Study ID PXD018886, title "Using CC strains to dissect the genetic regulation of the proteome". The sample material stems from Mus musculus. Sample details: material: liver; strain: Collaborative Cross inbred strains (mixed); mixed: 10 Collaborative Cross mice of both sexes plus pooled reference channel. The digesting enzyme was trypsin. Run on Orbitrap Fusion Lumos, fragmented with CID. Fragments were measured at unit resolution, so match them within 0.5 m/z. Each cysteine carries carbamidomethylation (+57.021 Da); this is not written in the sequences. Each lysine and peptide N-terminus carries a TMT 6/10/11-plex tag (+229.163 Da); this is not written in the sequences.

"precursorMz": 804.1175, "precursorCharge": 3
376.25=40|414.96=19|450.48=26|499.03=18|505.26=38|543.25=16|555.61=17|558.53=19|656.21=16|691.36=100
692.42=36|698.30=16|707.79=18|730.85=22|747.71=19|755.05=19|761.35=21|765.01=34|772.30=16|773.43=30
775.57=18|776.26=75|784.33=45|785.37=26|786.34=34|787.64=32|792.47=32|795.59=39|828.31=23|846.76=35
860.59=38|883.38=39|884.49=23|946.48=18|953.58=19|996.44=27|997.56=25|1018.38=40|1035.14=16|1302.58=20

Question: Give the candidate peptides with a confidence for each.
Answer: LAELQVLLADTDAHWEK, firm

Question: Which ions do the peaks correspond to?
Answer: 691.36 (y3) | 784.33 (b5) | 1018.38 (b16^2+) | 376.25 (y1) | 883.38 (b6) | 505.26 (y2) | 860.59 (b14^2+) | 692.42 (y3 M+1) | 996.44 (b7) | 785.37 (b5 M+1) | 884.49 (b6 M+1) | 828.31 (y4) | 953.58 (b15^2+) | 707.79 (y10^2+) | 555.61 (b8^2+) | 656.21 (b4) | 543.25 (b3)

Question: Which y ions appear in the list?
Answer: y1, y2, y3, y4 and y10.

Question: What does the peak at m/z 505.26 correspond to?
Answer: At m/z 505.26 the ion is y2, which denotes the last 2 residues (EK), charge 1+.